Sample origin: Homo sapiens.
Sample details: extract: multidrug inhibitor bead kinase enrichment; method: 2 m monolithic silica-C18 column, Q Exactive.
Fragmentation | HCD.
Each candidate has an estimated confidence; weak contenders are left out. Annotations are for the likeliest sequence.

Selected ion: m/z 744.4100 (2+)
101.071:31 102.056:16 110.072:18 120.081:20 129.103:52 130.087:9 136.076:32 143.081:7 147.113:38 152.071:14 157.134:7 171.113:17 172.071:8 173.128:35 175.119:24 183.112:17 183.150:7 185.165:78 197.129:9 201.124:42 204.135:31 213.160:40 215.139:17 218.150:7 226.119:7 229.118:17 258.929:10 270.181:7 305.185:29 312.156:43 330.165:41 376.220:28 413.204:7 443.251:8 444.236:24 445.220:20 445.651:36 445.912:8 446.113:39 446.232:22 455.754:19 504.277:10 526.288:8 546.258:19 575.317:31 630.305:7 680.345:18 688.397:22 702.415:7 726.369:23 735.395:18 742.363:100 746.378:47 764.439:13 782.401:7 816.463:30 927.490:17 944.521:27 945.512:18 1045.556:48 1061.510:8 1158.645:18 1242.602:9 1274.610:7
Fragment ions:
- 147.113: y1
- 204.135: y2
- 305.185: y3
- 376.220: y4
- 504.277: y5
- 575.317: y6
- 688.397: y7
- 816.463: y8
- 944.521: y9
- 1045.556: y10
- 1158.645: y11
- 201.124: b2
- 330.165: b3
- 443.251: b4
- 129.103: y1-H2O
- 130.087: y1-NH3
- 927.490: y9-NH3
- 183.112: b2-H2O
- 312.156: b3-H2O
- 526.288: b5-H2O
- 782.401: b7-H2O
- 173.128: a2
- 735.395: precursor-H2O++
- 101.071: Q immonium
- 102.056: E immonium
Ranking: {"LSELTQQLAQATGK": "confident, 99%"}
Precursor mass error: +4.2 ppm
Share of listed intensity explained: 45%
Protein match: Macrophage migration inhibitory factor (MIF, P14174)
Protein's organism: Homo sapiens
Observed mass: 1486.805 Da